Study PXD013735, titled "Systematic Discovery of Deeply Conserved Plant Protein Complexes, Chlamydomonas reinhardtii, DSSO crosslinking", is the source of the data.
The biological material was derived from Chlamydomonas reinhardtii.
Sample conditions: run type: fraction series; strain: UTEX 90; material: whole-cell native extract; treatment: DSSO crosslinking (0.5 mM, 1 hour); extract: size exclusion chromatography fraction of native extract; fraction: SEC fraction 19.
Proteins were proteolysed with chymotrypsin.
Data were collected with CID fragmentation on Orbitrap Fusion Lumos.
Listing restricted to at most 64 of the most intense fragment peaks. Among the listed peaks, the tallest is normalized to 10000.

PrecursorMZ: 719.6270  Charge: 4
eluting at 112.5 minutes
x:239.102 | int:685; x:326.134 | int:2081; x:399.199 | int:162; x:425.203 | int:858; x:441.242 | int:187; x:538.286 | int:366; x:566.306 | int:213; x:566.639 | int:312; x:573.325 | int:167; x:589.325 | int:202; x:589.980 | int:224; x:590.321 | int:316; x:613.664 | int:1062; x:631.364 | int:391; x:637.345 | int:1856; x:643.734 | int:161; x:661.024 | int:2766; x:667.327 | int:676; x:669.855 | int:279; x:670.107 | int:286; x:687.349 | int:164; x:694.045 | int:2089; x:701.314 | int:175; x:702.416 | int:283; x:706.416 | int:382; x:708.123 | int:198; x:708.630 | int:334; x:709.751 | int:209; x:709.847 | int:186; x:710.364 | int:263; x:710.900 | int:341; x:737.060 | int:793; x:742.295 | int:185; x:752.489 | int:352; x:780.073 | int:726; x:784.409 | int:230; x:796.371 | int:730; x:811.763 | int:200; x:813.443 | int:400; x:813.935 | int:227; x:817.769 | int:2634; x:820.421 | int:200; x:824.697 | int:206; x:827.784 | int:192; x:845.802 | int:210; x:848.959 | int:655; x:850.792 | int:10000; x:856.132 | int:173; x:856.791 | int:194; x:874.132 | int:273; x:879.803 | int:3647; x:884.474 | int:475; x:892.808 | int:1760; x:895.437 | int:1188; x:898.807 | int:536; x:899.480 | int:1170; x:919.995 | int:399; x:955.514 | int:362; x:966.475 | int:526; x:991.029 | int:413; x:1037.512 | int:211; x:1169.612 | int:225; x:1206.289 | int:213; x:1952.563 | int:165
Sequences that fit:
- ASAASARVAADAARTAALAAAAAVEELVSGY (0.90)
Modifications: none
Formula: C122H203N37O43
Monoisotopic mass: 2874.4835 Da
Precursor error: -1.6 ppm
Intensity explained: 78%
Cleavages seen: 13 of 30
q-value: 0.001
From protein: Cytochrome P450 (CHLRE_08g384000v5, A0A2K3DI95)
Residues: 665-695
Organism: Chlamydomonas reinhardtii
Precursor neutral mass: 2874.479 Da
Order not fixed by the main ion series: A1-L18
Fragment ions:
- y2, 239.102
- y3, 326.134
- y4, 425.203
- y5, 538.286
- y6, 667.327
- y7, 796.371
- y8, 895.437
- y9, 966.475
- y10, 1037.512
- b18++, 813.443
- b19++, 848.959
- b19+++, 566.306
- b20++, 884.474
- b20+++, 589.980
- b21++, 919.995
- b21+++, 613.664
- b22++, 955.514
- b22+++, 637.345
- b23++, 991.029
- b23+++, 661.024
- b24+++, 694.045
- b25+++, 737.060
- b26++, 1169.612
- b26+++, 780.073
- b27+++, 817.769
- b28+++, 850.792
- b29+++, 879.803
- b30+++, 898.807
- b19+++ iso1, 566.639